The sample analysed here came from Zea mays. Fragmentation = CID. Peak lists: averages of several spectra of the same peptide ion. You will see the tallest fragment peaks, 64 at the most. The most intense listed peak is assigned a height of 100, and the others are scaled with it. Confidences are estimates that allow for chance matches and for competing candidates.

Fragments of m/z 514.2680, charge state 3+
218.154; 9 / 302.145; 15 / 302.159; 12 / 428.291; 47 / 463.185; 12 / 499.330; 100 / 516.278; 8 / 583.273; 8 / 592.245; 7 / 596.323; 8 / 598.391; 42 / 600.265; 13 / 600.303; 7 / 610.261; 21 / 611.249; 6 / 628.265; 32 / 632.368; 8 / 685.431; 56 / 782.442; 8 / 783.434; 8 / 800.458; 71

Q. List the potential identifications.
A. ESTYFLDSVAPIAK
Confidence in the match: 99%

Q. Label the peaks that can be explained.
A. 499.330 y5; 800.458 y8; 685.431 y7; 428.291 y4; 598.391 y6; 628.265 b5; 610.261 b5-H2O; 600.265 a5; 463.185 b4-H2O; 218.154 y2; 782.442 y8-H2O; 783.434 y8-NH3